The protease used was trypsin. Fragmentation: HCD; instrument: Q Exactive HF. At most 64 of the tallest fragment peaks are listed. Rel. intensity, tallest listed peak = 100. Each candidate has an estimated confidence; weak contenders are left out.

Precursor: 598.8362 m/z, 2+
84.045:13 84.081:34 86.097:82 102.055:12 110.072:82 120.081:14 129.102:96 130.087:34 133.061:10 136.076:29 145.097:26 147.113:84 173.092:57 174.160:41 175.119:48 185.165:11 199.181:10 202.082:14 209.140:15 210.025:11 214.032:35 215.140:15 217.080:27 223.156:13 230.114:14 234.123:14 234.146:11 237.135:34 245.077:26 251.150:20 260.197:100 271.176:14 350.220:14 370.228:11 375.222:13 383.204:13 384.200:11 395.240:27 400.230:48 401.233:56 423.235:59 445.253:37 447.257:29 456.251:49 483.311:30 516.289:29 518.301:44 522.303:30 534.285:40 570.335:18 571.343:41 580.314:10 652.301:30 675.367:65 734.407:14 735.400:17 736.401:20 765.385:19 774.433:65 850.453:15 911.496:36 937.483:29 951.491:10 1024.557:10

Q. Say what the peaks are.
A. 147.113: y1 | 260.197: y2 | 375.222: y3 | 675.367: y6 | 774.433: y7 | 911.496: y8 | 456.251: y8++ | 173.092: b2 | 423.235: b4 | 522.303: b5 | 937.483: b9 | 129.102: y1-H2O | 130.087: y1-NH3 | 145.097: a2 | 395.240: a4 | 209.140: int. HV-CO | 223.156: int. LH-CO | 230.114: int. TQ | 237.135: int. HV | 251.150: int. LH | 350.220: int. LHV | 84.045: immonium Q-NH3 | 84.081: immonium K-NH3 | 86.097: immonium L/I | 110.072: immonium H

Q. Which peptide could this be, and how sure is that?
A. TALHVTQADLK (near certain)

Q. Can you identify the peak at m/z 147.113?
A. m/z 147.113 is identified as y1, representing the last residue (K), charge 1+.

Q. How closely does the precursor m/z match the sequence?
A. The theoretical value, m/z 598.8353, yields a relative error of +1.5 ppm.